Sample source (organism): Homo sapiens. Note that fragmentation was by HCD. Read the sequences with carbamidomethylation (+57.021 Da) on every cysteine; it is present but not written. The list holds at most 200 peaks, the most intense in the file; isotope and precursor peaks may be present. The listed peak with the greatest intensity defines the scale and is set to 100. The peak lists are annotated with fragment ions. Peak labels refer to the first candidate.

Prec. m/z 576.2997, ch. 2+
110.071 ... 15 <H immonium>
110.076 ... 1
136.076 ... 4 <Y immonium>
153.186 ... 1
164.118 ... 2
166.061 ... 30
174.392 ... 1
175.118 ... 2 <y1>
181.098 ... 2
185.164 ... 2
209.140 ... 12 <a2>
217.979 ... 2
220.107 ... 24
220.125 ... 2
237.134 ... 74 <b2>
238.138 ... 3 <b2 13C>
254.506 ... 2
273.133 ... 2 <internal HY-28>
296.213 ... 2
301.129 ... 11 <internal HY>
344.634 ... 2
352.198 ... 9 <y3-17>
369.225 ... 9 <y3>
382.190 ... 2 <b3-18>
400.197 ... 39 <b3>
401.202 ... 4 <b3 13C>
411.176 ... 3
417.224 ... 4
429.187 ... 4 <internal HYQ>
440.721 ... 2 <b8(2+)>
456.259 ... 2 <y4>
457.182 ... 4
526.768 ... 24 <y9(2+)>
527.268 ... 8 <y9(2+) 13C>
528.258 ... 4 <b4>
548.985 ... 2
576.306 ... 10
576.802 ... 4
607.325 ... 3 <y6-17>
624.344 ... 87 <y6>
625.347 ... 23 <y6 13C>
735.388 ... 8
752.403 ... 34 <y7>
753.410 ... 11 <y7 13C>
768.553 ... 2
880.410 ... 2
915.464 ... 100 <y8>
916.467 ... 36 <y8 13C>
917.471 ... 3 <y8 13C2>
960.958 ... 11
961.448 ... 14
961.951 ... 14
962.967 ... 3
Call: VHYQPASPPR 99%
Modified residues: none
Elemental formula: C52H78N16O14
Calculated monoisotopic mass: 1150.5883 Da
Share of listed intensity explained: 78%
Taxon: Homo sapiens
Order not fixed by the main ion series: P5-A6